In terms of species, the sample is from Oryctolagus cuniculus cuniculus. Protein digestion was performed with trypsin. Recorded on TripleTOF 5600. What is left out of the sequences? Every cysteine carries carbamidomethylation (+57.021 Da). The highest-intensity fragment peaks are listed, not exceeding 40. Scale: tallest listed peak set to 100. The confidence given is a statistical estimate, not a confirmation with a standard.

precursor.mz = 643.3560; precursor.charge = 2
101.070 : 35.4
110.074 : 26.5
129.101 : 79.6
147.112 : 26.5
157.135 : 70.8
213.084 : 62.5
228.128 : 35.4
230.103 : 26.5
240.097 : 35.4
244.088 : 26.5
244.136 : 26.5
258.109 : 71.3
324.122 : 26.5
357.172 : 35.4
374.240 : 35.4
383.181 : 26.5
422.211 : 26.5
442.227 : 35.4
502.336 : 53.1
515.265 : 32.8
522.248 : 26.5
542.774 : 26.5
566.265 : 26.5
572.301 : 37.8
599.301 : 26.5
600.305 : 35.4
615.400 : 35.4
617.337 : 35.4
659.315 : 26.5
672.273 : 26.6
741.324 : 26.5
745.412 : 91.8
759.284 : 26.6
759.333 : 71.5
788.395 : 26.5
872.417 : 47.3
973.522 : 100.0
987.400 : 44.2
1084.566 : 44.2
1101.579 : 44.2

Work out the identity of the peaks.
- 973.522: y8+
- 745.412: y6+
- 129.101: y1-H2O+
- 157.135: a2+
- 502.336: y4+
- 1084.566: y9-NH3+
- 1101.579: y9+
- 442.227: b4+
- 101.070: Q immonium
- 357.172: internal QEV
- 374.240: y3+
- 147.112: y1+
- 542.774: y9-NH3++

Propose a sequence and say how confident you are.
#1 ALQEVQDKLNK | high

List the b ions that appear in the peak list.
b4.

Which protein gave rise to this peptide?
Dynein axonemal heavy chain 7 (DNAH7, G1SRN0), residues 2837 to 2847.

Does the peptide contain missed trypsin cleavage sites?
1, namely after K8.